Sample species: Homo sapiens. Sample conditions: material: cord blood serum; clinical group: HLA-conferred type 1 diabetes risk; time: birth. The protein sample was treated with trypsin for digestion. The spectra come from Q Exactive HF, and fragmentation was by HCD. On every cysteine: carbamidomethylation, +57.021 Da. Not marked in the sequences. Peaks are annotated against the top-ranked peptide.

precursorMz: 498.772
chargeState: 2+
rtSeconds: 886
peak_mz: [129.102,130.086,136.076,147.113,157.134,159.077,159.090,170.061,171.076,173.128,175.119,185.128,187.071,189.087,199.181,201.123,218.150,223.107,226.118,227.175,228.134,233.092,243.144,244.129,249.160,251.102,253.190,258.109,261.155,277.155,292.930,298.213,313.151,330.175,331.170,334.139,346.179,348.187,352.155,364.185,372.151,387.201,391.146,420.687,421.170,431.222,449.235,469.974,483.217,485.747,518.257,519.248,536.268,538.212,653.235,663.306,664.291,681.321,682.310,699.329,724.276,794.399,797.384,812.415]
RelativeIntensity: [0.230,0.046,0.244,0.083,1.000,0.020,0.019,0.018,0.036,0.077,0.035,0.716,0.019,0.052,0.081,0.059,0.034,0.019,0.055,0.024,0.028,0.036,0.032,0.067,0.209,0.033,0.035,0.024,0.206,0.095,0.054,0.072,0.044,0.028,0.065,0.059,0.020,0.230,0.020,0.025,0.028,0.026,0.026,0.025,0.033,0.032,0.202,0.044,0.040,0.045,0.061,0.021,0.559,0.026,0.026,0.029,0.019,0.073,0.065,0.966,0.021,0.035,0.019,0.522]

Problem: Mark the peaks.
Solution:
147.113 → y1 +K
261.155 → y2 +N
348.187 → y3 +S
449.235 → y4 +T
536.268 → y5 +S
699.329 → y6 +Y
812.415 → y7 +I
185.128 → b2 +AL
298.213 → b3 +I
129.102 → y1-18
130.086 → y1-17
243.144 → y2-18
244.129 → y2-17
330.175 → y3-18
431.222 → y4-18
518.257 → y5-18
681.321 → y6-18
682.310 → y6-17
794.399 → y7-18
157.134 → a2
171.076 → internal ST-18
189.087 → internal ST
199.181 → internal LI-28
223.107 → internal YS-28
227.175 → internal LI
233.092 → internal YS-18
249.160 → internal IY-28
251.102 → internal YS
277.155 → internal IY
346.179 → internal IYS-18
364.185 → internal IYS
136.076 → imm. Y

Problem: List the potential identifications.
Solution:
1. ALIYSTSNK, probability 0.99

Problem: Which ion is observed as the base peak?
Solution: Peak at m/z 157.134, assigned a2: the first 2 residues (AL), charge 1+, minus CO.

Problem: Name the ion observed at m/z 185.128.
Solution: The signal at m/z 185.128 is annotated b2: the first 2 residues (AL), charge 1+.